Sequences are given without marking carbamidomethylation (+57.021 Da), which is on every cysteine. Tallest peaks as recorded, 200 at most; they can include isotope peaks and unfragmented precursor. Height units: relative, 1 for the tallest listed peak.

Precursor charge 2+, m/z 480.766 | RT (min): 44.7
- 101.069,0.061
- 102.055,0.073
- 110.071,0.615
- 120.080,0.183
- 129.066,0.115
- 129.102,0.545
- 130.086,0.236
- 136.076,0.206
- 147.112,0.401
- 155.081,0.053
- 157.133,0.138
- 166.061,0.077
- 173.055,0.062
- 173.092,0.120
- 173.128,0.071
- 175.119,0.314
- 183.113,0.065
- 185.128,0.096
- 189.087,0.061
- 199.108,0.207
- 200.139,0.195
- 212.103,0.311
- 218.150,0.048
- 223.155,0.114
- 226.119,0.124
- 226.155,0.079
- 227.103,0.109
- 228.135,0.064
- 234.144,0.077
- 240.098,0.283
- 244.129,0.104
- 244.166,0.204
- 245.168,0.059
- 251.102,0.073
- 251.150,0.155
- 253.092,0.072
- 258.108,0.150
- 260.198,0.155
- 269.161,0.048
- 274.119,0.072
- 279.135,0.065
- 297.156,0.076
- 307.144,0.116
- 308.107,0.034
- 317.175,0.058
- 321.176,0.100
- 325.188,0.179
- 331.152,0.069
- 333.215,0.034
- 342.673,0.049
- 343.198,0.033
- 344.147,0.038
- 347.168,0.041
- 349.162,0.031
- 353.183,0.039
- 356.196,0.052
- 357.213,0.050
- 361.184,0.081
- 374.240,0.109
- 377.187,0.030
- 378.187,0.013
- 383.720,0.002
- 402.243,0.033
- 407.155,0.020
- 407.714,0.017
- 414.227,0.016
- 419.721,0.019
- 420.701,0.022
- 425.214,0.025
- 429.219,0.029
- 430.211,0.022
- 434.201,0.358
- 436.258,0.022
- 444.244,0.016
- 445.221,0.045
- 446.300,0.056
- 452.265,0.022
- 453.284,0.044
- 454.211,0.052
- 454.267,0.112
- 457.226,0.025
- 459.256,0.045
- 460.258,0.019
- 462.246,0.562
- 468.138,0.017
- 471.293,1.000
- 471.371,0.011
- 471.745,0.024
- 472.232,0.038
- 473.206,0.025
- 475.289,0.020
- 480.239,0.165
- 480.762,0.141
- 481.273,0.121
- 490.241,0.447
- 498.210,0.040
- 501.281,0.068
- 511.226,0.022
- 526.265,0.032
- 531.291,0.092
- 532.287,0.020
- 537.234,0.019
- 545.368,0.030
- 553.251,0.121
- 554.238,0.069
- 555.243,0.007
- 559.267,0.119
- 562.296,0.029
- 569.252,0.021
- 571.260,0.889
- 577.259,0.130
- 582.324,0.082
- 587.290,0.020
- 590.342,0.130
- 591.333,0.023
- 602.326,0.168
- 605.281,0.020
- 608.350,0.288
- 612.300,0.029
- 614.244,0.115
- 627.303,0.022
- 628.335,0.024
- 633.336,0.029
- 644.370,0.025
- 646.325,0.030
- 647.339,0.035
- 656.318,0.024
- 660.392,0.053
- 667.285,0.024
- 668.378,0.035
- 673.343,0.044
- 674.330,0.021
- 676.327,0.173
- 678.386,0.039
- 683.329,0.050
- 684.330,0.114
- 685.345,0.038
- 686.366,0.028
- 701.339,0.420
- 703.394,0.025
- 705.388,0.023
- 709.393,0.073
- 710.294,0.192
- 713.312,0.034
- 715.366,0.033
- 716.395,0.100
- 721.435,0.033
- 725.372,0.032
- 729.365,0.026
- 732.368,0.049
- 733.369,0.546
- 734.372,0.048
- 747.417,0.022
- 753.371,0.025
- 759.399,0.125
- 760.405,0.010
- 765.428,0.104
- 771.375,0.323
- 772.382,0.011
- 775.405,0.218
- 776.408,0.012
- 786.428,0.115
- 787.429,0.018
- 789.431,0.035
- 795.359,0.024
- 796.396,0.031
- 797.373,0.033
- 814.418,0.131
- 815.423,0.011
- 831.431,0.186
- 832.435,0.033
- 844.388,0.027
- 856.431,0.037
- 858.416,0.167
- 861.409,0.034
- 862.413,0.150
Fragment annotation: 147.112 [y1 +K] | 260.198 [y2 +L] | 374.240 [y3 +N] | 471.293 [y4 +P] | 608.350 [y5 +H] | 721.435 [y6 +L] | 240.098 [b2 +(pyro)-QQ] | 353.183 [b3 +L] | 490.241 [b4 +H] | 587.290 [b5 +P] | 701.339 [b6 +N] | 814.418 [b7 +L] | 407.714 [b7++] | 129.102 [y1-H2O] | 130.086 [y1-NH3] | 357.213 [y3-NH3] | 453.284 [y4-H2O] | 454.267 [y4-NH3] | 591.333 [y5-NH3] | 472.232 [b4-H2O] | 683.329 [b6-H2O] | 212.103 [a2] | 325.188 [a3] | 462.246 [a4] | 673.343 [a6] | 786.428 [a7] | 349.162 [internal HPN] | 101.069 [imm(Q)] | 110.071 [imm(H)] | 787.429 [a7 M+1] | 815.423 [b7 M+1]
Best match: (pyro)-QQLHPNLK
Confidence in the match: 99%
Molecular formula: C43H69N13O12; Theoretical neutral mass: 959.5189 Da; Matched intensity: 36%; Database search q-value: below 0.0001; Protein match: Alpha-carbonic anhydrase domain-containing protein (g.42336, A0A1B6GVU7); Residues whose order the peaks leave open: Q1-Q2
Looks chimeric with: TSSIHSGDR, 2+, precursor 480.23. Ions: 175.119 [y1] | 189.087 [b2] | 347.168 [y3] | 434.201 [y4] | 526.265 [b5] | 571.260 [y5] | 771.375 [y7]

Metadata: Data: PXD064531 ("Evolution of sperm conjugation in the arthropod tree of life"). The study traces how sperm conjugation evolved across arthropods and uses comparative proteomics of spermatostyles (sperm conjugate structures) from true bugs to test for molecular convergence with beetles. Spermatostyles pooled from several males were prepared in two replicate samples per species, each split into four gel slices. Conditions of this sample: organism: Cuerna striata; material: spermatostyles (pooled from several males); extract: SDS-PAGE gel slice, in-gel tryptic digest; fraction: gel slice 2. The peptides result from digestion with trypsin. MS used: Orbitrap Fusion Lumos.